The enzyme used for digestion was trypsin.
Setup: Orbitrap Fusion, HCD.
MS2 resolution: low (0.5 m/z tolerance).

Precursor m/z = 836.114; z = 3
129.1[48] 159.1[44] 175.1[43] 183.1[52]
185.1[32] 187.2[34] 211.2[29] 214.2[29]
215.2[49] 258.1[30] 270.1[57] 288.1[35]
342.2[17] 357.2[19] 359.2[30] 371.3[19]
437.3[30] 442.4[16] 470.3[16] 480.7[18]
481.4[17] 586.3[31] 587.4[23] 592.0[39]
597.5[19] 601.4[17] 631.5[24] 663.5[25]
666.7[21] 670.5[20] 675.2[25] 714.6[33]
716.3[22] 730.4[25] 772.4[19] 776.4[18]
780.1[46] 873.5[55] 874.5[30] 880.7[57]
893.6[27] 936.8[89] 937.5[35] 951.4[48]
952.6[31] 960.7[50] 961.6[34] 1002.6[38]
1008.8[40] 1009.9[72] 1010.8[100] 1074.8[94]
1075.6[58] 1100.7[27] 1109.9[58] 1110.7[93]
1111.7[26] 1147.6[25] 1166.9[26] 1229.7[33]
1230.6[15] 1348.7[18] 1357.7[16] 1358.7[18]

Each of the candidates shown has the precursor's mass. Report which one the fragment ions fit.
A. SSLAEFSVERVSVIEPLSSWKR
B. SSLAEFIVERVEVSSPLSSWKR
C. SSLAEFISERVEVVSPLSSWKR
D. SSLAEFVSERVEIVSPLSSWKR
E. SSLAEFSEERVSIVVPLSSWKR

Which one? C, SSLAEFISERVEVVSPLSSWKR. The number of matched b and y ions is 13 for A, 15 for B, 17 for C, 14 for D and 12 for E.

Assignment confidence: 99%
Ions assigned: immonium W = 159.1; y1 or b2 = 175.1; b3-H2O = 270.1; b3 = 288.1; b4 = 359.2; y7++ = 437.3; b5-H2O = 470.3; b11-H2O++ = 601.4; y5 = 663.5; b12++ = 675.2; b7-H2O = 730.4; y6 = 776.4; y7 = 873.5; y7 isotope = 874.5; y16++ = 936.8; y8 = 960.7; y8 isotope = 961.6; b19++ or y17++ = 1009.9; y18++ = 1074.8; y19++ = 1109.9; y20++ or b21++ = 1166.9; b12 = 1348.7